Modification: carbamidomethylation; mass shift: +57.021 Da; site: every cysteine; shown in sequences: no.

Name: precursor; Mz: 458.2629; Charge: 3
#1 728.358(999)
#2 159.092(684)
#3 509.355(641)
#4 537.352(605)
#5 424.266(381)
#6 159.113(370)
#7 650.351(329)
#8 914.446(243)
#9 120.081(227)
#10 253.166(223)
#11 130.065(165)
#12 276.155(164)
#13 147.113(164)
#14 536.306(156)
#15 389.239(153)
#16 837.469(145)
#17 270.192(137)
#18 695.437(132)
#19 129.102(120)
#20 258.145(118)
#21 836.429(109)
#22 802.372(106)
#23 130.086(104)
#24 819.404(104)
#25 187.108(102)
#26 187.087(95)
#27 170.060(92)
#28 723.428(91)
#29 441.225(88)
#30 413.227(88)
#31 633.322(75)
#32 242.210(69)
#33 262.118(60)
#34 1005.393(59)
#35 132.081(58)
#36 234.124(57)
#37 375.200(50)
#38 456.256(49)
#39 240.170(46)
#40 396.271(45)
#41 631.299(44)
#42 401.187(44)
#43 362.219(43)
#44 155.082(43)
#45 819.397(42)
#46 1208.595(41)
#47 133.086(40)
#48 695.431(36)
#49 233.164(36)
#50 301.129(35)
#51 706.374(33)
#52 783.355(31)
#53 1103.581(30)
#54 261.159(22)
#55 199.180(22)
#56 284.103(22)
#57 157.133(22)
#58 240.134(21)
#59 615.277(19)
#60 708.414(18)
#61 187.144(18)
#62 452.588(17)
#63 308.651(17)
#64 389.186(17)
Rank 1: LRPGIWNFLEK
Reliability: confident, 99%
Modifications: none
Chemical formula: C66H101N17O15
Matched intensity: 62%
Bond coverage: 8 of 10
Measured neutral mass: 1371.767 Da
Assignments: 159.09 [imm W]; 509.36 [a5]; 537.35 [b5]; 424.27 [b4]; 650.35 [y5]; 120.08 [imm F]; 253.17 [b2-NH3]; 276.16 [y2]; 147.11 [y1]; 536.31 [y4]; 389.24 [y3]; 837.47 [b7]; 270.19 [b2]; 129.10 [y1-H2O]; 258.15 [y2-H2O]; 836.43 [y6]; 130.09 [y1-NH3]; 819.40 [y6-NH3]; 723.43 [b6]; 633.32 [y5-NH3]; 262.12 [NF internal]; 234.12 [NF-CO internal]; 375.20 [NFL internal]; 396.27 [a4]; 362.22 [b6++]; 155.08 [PG internal]; 695.43 [a6]; 233.16 [FL-CO internal]; 301.13 [WN internal]; 1103.58 [y9]; 261.16 [FL internal]; 452.59 [precursor-NH3+++]

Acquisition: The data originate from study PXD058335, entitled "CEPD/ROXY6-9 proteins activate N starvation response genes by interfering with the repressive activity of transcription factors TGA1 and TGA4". Sample source (organism): Arabidopsis thaliana. The protease here was trypsin. Note that the instrument was Q Exactive HF. These are deconvoluted peaks, so an ion of higher charge, the precursor included, can appear at its 1+ m/z.